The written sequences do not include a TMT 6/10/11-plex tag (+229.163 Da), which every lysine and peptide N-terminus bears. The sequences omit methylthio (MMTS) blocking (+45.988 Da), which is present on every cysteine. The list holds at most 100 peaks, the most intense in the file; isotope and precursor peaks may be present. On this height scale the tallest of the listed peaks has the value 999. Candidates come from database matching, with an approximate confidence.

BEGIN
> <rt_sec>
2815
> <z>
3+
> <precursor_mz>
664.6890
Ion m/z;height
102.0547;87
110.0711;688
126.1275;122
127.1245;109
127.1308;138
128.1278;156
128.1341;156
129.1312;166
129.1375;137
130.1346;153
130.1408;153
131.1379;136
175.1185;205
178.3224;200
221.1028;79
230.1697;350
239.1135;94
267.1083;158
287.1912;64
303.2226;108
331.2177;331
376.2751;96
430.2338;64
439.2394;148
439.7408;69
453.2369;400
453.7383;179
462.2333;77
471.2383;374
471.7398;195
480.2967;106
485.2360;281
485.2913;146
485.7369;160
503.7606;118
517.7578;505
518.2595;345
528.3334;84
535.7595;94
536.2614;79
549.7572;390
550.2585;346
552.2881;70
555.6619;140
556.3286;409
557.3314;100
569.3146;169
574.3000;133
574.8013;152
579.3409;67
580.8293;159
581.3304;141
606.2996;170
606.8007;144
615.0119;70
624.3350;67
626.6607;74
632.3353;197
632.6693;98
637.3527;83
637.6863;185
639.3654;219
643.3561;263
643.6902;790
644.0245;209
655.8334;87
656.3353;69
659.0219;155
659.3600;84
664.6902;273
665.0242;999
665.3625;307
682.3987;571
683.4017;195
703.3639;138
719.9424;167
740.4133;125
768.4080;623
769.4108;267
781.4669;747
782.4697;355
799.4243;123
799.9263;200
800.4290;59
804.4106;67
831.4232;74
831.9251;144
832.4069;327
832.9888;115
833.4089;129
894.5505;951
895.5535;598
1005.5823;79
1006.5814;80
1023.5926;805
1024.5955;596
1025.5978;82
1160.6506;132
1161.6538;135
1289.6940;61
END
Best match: TPGAM(ox)EHELVLH(ox)QLR
Match probability: 0.90
Modifications: oxidation on M5 and oxidation on H12
Calculated monoisotopic mass: 1991.0461 Da
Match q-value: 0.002
Measured neutral mass: 1991.045 Da
Interpreted peaks: 102.0547 immonium E, 110.0711 immonium H, 126.1275 reporter, 127.1245 reporter, 127.1308 reporter, 128.1278 reporter, 128.1341 reporter, 129.1312 reporter, 129.1375 reporter, 130.1346 reporter, 130.1408 reporter, 131.1379 reporter, 175.1185 y1+, 230.1697 cleaved tag, 239.1135 int. EH-CO, 267.1083 int. EH, 303.2226 a1+, 331.2177 b1+, 485.2360 b7++, 485.2913 b3+, 485.7369 b7++ 13C, 528.3334 a4+, 549.7572 b8++, 550.2585 b8++ 13C, 552.2881 y4-NH3+, 556.3286 b4+, 557.3314 b4+ 13C, 569.3146 y4+, 580.8293 y9++, 581.3304 y9++ 13C, 606.2996 b9++, 606.8007 b9++ 13C, 639.3654 b5-CH4SO+, 643.3561 parent-CH4SO+++, 655.8334 b10++, 656.3353 b10++ 13C, 664.6902 parent+++, 682.3987 y5+, 683.4017 y5+ 13C, 703.3639 b5+, 768.4080 b6-CH4SO+, 769.4108 b6-CH4SO+ 13C, 781.4669 y6+, 782.4697 y6+ 13C, 799.4243 y14-CH4SO++, 799.9263 y14-CH4SO++ 13C, 800.4290 y14-CH4SO++ 13C2, 804.4106 a6+, 831.4232 y14++, 831.9251 y14++ 13C, 832.4069 b6+, 833.4089 b6+ 13C, 894.5505 y7+, 895.5535 y7+ 13C, 1005.5823 y8-H2O+, 1006.5814 y8-H2O+ 13C, 1023.5926 y8+, 1024.5955 y8+ 13C, 1025.5978 y8+ 13C2, 1160.6506 y9+, 1161.6538 y9+ 13C, 1289.6940 y10+

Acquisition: Organism of origin: Mus musculus. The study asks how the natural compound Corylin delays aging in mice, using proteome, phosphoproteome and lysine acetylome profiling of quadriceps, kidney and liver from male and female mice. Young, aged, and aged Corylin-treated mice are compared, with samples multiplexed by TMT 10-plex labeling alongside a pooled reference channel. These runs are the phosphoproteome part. The sample: strain: C57BL/6J; material: quadriceps muscle; extract: TiO2 phosphopeptide enrichment (acetyl-lysine flow-through); sex: female; mixed groups: young, aged, aged + Corylin, pooled reference. Cleaved with trypsin. Data were collected on Orbitrap Fusion Lumos.